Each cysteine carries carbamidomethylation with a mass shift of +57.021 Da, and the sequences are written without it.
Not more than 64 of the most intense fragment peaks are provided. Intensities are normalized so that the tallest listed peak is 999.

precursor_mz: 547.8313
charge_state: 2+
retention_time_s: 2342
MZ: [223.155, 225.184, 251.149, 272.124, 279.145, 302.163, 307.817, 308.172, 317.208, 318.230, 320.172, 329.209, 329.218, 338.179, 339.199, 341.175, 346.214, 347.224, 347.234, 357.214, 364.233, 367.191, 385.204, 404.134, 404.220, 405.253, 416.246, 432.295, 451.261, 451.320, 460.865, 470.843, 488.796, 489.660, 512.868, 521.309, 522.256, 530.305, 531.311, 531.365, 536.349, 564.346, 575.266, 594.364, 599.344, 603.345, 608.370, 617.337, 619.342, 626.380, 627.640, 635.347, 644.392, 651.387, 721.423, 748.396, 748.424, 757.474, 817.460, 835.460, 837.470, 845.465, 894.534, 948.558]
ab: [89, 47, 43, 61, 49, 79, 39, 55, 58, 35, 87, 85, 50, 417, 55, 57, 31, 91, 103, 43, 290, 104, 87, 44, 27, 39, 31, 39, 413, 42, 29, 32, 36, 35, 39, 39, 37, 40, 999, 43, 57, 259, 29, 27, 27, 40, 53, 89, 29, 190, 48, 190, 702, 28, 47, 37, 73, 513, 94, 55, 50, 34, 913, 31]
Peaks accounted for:
- 347.224: y3
- 531.311: y5
- 644.392: y6
- 757.474: y7
- 894.534: y8
- 338.179: b3
- 451.261: b4
- 564.346: b5
- 748.424: b7
- 835.460: b8
- 329.218: y3-H2O
- 416.246: y4-H2O
- 626.380: y6-H2O
- 320.172: b3-H2O
- 817.460: b8-H2O
- 536.349: a5
- 223.155: internal IH-CO
- 251.149: internal IH
- 272.124: internal PSS
- 364.233: internal IHI
- 385.204: internal LPSS
Sequence: SIHILPSSIK 99%
Formula: C50H87N13O14
Monoisotopic mass: 1093.6495 Da
Matched intensity: 72%
Bonds covered: 6 of 9
Species: Bos taurus
Order not shown by the fragments: S1-I2, P6-S7, I9-K10

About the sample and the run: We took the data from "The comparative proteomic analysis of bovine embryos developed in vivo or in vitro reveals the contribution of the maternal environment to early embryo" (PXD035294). The sample analysed here came from Bos taurus. Experimental condition: material: pool of 4 embryos; time: 4-6 cell stage. Proteins were subjected to digestion with trypsin. Spectra from timsTOF.